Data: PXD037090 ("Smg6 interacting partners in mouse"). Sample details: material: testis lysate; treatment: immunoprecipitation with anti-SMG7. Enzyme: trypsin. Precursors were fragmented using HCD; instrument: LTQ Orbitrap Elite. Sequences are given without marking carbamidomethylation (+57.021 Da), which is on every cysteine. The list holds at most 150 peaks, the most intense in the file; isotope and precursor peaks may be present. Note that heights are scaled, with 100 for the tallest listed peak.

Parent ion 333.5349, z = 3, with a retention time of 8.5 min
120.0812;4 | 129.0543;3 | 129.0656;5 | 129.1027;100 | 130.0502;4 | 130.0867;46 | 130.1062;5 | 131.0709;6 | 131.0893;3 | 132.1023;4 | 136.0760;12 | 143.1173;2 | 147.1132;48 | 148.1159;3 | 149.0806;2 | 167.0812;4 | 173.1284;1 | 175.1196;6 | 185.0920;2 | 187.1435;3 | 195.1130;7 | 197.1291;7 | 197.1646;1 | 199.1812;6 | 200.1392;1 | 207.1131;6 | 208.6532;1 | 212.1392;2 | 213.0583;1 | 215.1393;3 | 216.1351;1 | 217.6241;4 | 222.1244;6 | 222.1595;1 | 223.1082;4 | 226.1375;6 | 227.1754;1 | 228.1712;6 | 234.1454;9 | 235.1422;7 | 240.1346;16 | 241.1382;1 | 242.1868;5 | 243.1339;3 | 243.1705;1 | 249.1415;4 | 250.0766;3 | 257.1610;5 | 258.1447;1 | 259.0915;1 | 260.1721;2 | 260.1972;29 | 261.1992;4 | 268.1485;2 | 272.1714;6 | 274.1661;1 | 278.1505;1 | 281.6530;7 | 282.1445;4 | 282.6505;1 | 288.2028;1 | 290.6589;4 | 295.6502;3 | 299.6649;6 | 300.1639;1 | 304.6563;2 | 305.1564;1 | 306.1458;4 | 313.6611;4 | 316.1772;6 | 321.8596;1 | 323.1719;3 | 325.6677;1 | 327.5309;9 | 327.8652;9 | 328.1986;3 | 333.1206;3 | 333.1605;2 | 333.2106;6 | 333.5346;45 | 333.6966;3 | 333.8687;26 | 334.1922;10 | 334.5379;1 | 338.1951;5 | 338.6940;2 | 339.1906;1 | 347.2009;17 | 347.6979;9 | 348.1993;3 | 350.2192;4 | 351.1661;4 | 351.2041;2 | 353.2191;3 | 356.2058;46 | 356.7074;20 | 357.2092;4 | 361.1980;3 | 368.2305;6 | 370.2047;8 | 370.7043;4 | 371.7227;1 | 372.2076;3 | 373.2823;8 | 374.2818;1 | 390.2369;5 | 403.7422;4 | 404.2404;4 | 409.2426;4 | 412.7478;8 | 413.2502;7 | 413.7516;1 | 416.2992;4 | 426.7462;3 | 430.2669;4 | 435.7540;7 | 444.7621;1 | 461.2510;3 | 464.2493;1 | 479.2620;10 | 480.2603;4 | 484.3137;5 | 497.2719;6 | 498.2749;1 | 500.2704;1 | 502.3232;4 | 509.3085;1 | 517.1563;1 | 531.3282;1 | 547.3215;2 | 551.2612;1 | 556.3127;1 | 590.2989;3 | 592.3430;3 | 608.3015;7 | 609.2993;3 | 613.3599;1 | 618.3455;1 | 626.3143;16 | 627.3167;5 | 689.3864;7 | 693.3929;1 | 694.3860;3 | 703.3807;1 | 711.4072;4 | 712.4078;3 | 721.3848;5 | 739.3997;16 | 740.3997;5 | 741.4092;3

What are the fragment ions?
y1 +K at 147.1132 | y2 +L at 260.1972 | y3 +I at 373.2823 | y3++ at 187.1435 | y4 +E at 502.3232 | b2 +(-17.03)-QK at 240.1346 | b3 +K at 368.2305 | b4 +E at 497.2719 | b4++ at 249.1415 | b5 +E at 626.3143 | b5++ at 313.6611 | b6 +I at 739.3997 | b6++ at 370.2047 | b7++ +L at 426.7462 | y1-H2O at 129.1027 | y1-NH3 at 130.0867 | y2-H2O at 242.1868 | y2-NH3 at 243.1705 | y4-H2O at 484.3137 | y5-H2O at 613.3599 | y6-NH3++ at 371.7227 | b2-H2O at 222.1244 | b2-NH3 at 223.1082 | b3-H2O at 350.2192 | b3-NH3 at 351.2041 | b4-H2O at 479.2620 | b5-H2O at 608.3015 | b5-H2O++ at 304.6563 | b6-H2O at 721.3848 | b6-H2O++ at 361.1980 | a2 at 212.1392 | a6 at 711.4072 | prec-H2O+++ at 327.5309 | prec+++ at 333.5346 | internal KEEI at 500.2704 | y1-H2O isotope at 130.1062 | y1-NH3 isotope at 131.0893 | y1 isotope at 148.1159 | b2 isotope at 241.1382 | y2 isotope at 261.1992 | b5-H2O++ isotope at 305.1564 | prec-H2O+++ isotope at 327.8652 | prec-H2O+++ 2nd isotope at 328.1986 | prec+++ isotope at 333.8687 | b6++ isotope at 370.7043 | y3 isotope at 374.2818 | b4 isotope at 498.2749 | b5-H2O isotope at 609.2993 | b5 isotope at 627.3167 | a6 isotope at 712.4078 | b6 isotope at 740.3997 | b6 2nd isotope at 741.4092

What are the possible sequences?
(-17.03)-QKKEEILK 99%

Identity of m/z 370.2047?
m/z 370.2047 is labelled b6++, which refers to the first 6 residues (QKKEEI), charge 2+.